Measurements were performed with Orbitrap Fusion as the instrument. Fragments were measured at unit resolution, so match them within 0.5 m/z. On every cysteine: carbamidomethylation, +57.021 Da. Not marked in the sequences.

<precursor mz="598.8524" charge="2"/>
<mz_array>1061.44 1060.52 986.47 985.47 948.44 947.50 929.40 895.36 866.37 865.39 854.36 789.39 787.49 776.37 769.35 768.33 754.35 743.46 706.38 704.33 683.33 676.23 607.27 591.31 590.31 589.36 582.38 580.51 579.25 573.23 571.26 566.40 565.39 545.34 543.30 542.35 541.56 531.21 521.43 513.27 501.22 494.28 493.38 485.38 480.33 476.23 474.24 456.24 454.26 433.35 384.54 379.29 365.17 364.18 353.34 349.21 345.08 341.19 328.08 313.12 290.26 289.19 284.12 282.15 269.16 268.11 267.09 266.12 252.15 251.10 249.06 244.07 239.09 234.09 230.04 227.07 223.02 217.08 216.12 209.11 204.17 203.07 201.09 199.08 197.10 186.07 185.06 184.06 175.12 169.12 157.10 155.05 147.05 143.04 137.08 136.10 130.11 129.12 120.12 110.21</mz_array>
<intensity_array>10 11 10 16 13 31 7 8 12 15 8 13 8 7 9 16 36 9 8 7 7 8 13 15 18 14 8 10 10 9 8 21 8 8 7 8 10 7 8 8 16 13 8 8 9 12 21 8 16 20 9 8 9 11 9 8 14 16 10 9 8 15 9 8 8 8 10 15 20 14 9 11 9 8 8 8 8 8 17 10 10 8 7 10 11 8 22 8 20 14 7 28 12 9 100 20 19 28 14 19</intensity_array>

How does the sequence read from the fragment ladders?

The precursor ion (m/z 598.8524, charge 2+) has a neutral mass of 1195.690 Da.

y ladder as read from the C-terminus, with water plus a proton (19.018) as the base:
y? 155.05: +136.03 = unidentified residues
y? 284.12: +129.07 = E
y? 341.19: +57.07 = G
y? 454.26: +113.07 = L/I
y? 591.31: +137.05 = H
y? 704.33: +113.02 = L/I
y? 947.50: +243.17 = a gap that could be D + K/Q, or E + N, or G + W, or R + S
y? 1060.52: +113.02 = L/I
The last y ion falls 136.18 short of MH+, which corresponds to unidentified residues

b ions, from the N-terminus, starting at a proton (1.007):
b? 379.29: +378.28 = unidentified residues
b? 493.38: +114.09 = N
b? 743.46: +250.08 = a gap that could be H + L/I, or S + Y

Given the precursor mass, the b ion at 379.29 and the y ion at 947.50 break bonds that are 129.09 apart: E

Reading, N- to C-terminus: <136.18>LENLHLGE<136.03> (unresolved stretches are given as masses). L stands for leucine or isoleucine, which have the same mass.

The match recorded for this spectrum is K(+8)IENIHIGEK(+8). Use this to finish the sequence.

136.18 Da is K(+8), whose residues add up to 136.109.
136.03 Da is K(+8), whose residues add up to 136.109.
The peptide's calculated mass is 1195.690 Da.

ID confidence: 99%
Ions assigned:
155.05	y1 +K(+8)
284.12	y2 +E
341.19	y3 +G
454.26	y4 +I
591.31	y5 +H
704.33	y6 +I
947.50	y8 +EN
474.24	y8²⁺
1060.52	y9 +I
379.29	b3 +K(+8)IE
493.38	b4 +N
743.46	b6 +IH
137.08	y1-H2O
266.12	y2-H2O
929.40	y8-H2O
476.23	b4-NH3
589.36	b5-NH3
895.36	b8-H2O
110.21	Imm-H
948.44	y8 M+1